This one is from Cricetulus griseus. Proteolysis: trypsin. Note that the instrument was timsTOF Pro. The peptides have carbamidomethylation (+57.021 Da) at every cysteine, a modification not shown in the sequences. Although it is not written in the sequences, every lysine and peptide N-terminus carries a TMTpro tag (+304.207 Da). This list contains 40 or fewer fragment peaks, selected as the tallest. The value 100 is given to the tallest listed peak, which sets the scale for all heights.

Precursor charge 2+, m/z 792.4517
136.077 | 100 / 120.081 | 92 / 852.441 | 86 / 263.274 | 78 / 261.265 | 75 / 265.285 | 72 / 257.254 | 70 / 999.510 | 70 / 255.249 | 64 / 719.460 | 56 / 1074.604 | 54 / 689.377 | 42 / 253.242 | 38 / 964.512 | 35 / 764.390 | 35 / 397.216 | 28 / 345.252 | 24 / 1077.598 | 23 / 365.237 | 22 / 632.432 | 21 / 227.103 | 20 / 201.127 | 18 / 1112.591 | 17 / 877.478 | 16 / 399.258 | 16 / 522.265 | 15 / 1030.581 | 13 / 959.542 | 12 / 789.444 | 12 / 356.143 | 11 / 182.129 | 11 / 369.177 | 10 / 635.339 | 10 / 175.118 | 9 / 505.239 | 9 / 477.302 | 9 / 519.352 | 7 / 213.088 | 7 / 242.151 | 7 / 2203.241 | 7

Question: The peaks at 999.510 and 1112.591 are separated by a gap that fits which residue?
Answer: For a gap of 113.081, the match is leucine or isoleucine (L/I), with residue mass 113.084.

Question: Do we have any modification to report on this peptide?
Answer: None.

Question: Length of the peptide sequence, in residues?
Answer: The peptide has 11 residues.

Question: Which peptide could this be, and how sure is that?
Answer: TAPDYFLLQVL
How sure: 99%

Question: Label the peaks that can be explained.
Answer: Imm-F at 120.081, Imm-Y at 136.077, b2 at 477.302, b4 at 689.377, b5 at 852.441, b6 at 999.510, b7 at 1112.591

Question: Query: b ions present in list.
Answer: b2, b4, b5, b6 and b7.

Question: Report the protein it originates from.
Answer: SUMO-activating enzyme subunit 1 (A0A8C2MAB7), residues 242 to 252; it is shared, with other genes numbering 1.